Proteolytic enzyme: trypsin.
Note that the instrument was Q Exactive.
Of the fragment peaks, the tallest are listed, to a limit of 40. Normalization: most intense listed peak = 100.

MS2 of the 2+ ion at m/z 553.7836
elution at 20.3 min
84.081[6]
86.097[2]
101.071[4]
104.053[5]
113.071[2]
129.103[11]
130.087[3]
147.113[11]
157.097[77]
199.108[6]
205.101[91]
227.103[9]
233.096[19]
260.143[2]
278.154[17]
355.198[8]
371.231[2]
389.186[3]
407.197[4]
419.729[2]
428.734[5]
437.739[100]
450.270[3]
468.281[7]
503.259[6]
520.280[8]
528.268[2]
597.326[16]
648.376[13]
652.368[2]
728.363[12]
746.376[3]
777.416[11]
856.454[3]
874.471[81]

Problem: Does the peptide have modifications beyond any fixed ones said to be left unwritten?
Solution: No, none.

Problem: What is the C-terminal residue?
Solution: The residue is lysine (K).

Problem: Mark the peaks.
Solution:
mz,ion
147.113,y1
278.154,y2
407.197,y3
520.280,y4
648.376,y5
777.416,y6
874.471,y7
437.739,y7²⁺
503.259,y8²⁺
233.096,b2
129.103,y1-H2O
130.087,y1-NH3
260.143,y2-H2O
389.186,y3-H2O
856.454,y7-H2O
428.734,y7-H2O²⁺
205.101,a2
199.108,int(PE-CO)
227.103,int(PE)
355.198,int(PEK)
371.231,int(EKL)
468.281,int(PEKL)
597.326,int(PEKLE)
728.363,int(PEKLEM)
84.081,Imm-K-NH3
86.097,Imm-L/I
104.053,Imm-M

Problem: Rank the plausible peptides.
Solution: TMPEKLEMK [99%]

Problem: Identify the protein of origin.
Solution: Large ribosomal subunit protein bL33 (rpmG, Q7MY30), residues 29 to 37.

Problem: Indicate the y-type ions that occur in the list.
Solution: y1, y2, y3, y4, y5, y6, y7 and y8.

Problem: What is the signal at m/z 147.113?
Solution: m/z 147.113 represents y1, namely the last residue (K), charge 1+.